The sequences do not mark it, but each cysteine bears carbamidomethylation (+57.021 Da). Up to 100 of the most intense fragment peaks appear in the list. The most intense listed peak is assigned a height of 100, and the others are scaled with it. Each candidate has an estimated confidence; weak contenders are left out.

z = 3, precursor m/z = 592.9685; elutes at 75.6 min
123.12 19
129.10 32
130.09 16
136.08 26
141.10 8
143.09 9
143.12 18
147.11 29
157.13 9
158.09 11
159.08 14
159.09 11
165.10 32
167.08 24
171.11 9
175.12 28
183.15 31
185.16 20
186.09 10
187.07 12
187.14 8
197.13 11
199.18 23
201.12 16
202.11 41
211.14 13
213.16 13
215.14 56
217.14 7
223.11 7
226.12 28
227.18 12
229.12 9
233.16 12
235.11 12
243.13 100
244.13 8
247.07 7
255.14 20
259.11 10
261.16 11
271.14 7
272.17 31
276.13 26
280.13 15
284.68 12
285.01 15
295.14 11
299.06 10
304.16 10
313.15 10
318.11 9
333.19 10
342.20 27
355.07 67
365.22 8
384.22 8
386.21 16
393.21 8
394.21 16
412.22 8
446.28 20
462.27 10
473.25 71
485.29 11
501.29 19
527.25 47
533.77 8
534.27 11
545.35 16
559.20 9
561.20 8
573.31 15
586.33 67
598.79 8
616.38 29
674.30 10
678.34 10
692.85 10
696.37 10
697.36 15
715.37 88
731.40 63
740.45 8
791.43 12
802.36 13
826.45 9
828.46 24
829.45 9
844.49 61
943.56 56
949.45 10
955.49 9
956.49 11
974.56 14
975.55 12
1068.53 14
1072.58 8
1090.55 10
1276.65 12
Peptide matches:
1. FQPQSVDFLEISNPR (99%)
Molecular formula: C80H121N21O25; Error: -0.3 ppm; Intensity explained: 27%; From protein: Uncharacterized protein (Esi_0009_0093, D8LTQ5); Protein positions: 130-144; Organism: Ectocarpus siliculosus; Measured neutral mass: 1775.884 Da; Order not shown by the fragments: F1-Q2, P3-Q4, S5-V6
Fragment annotation:
ion	m/z
y1-NH3+	158.09
y1+	175.12
y2-NH3+	255.14
b2-NH3+	259.11
y2+	272.17
b2+	276.13
internal PQS-H2O	295.14
internal PQS	313.15
y3+	386.21
internal PQSV	412.22
y4+	473.25
internal PQSVD	527.25
y5+	586.33
y6-H2O+	697.36
y6+	715.37
b7+	802.36
y7+	828.46
b8+	949.45
y9+	1090.55
y11+	1276.65

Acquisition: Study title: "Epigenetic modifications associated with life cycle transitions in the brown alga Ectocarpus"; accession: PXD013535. In terms of species, the sample is from Ectocarpus siliculosus. Experimental condition: strain: Ec32; material: histones from isolated nuclei; extract: acid-extracted histones, SDS-PAGE gel band, protease digest. The protein sample was treated with trypsin for digestion. MS/MS on Q Exactive HF-X, fragmentation by HCD.